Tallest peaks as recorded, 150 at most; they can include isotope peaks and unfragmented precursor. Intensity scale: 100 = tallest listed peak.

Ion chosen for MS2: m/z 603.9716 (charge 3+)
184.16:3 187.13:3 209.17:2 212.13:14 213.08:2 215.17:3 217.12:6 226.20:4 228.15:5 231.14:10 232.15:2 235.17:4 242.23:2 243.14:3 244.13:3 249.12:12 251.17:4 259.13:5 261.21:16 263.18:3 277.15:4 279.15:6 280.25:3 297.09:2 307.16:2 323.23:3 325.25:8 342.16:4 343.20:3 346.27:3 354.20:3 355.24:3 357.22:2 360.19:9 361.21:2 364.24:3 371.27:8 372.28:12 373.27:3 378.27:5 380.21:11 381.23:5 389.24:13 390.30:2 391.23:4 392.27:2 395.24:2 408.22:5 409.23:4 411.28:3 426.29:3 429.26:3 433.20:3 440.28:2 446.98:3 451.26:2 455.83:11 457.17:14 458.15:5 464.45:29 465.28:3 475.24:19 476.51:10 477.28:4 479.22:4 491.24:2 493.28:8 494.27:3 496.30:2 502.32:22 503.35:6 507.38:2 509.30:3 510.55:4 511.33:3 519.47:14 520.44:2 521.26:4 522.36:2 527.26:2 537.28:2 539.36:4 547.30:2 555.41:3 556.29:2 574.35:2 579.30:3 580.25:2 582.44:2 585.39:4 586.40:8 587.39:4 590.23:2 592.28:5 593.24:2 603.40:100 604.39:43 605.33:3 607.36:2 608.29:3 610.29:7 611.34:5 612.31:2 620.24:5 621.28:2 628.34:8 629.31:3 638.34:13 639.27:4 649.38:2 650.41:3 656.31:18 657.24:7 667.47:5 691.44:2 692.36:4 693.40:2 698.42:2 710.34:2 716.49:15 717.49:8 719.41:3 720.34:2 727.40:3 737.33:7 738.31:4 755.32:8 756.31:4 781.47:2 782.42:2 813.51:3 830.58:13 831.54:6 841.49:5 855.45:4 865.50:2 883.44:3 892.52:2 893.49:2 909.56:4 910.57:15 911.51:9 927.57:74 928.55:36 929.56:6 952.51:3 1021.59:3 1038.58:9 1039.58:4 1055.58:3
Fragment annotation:
261.21 → y2
389.24 → y3
502.32 → y4
716.49 → y6
830.58 → y7
927.57 → y8
464.45 → y8++
277.15 → b2
493.28 → b4
656.31 → b5
755.32 → b6
883.44 → b7
371.27 → y3-H2O
372.28 → y3-NH3
586.40 → y5-NH3
910.57 → y8-NH3
1038.58 → y9-NH3
519.47 → y9-H2O++
360.19 → b3-H2O
475.24 → b4-H2O
638.34 → b5-H2O
737.33 → b6-H2O
249.12 → a2
628.34 → a5
361.21 → b3-H2O iso1
373.27 → y3-NH3 iso1
390.30 → y3 iso1
494.27 → b4 iso1
503.35 → y4 iso1
639.27 → b5-H2O iso1
657.24 → b5 iso1
717.49 → y6 iso1
738.31 → b6-H2O iso1
756.31 → b6 iso1
831.54 → y7 iso1
911.51 → y8-NH3 iso1
928.55 → y8 iso1
1039.58 → y9-NH3 iso1
Best candidate: EFTDYVQPNLTLQNK, probability 0.99
Modified residues: none; Elemental formula: C81H124N20O27; Precursor error: -0.8 ppm; Intensity explained: 45%

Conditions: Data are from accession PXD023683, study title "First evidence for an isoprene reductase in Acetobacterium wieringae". Recorded for this sample: organism: enrichment culture (Acetobacterium wieringae and Comamonas sp.); material: cells; medium: H2/bicarbonate minimal medium; treatment: no isoprene; time: 10 days. Proteolysis: trypsin. Acquisition: HCD on Orbitrap Fusion Lumos. Fragment masses are of low resolution, good to about 0.5 m/z.